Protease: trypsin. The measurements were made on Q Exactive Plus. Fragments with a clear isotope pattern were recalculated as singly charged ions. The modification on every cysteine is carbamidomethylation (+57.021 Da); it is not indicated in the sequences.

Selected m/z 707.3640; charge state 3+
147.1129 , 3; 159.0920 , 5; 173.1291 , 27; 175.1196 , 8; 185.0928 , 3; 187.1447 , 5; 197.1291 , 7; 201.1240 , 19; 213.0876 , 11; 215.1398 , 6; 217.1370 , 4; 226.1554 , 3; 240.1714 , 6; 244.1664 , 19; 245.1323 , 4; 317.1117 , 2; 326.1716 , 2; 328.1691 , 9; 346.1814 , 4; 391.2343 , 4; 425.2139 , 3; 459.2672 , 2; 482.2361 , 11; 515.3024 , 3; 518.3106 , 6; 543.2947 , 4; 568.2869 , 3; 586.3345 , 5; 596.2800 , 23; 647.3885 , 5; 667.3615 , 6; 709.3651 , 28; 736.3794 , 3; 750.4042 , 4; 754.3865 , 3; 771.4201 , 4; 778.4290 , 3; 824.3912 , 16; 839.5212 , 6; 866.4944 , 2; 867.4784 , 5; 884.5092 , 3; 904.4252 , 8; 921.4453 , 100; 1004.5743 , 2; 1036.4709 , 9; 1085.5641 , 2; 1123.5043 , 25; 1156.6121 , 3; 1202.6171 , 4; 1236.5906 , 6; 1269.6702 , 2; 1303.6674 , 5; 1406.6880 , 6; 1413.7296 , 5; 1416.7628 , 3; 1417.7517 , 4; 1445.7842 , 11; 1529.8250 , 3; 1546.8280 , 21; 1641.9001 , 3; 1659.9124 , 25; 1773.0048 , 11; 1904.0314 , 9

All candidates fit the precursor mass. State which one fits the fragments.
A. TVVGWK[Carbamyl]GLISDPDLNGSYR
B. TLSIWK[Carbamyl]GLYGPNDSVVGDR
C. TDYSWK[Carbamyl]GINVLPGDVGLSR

It's A: TVVGWK[Carbamyl]GLISDPDLNGSYR. The matched b and y ions number 15 for A, 2 for B and 3 for C.

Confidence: fairly confident, 90%
Annotated peaks: 159.0920 -> imm(W); 173.1291 -> a_2; 175.1196 -> y_1; 185.0928 -> int. DP-28; 201.1240 -> b_2; 213.0876 -> int. DP; 326.1716 -> int. PDL; 346.1814 -> y_6-18(2+); 425.2139 -> y_3; 482.2361 -> y_4; 515.3024 -> a_5; 543.2947 -> b_5; 596.2800 -> y_5; 709.3651 -> y_6; 754.3865 -> b_7-17; 771.4201 -> b_7; 824.3912 -> y_7; 866.4944 -> b_8-18; 867.4784 -> b_8-17; 884.5092 -> b_8; 904.4252 -> y_8-17; 921.4453 -> y_8; 1036.4709 -> y_9; 1123.5043 -> y_10; 1236.5906 -> y_11; 1406.6880 -> y_13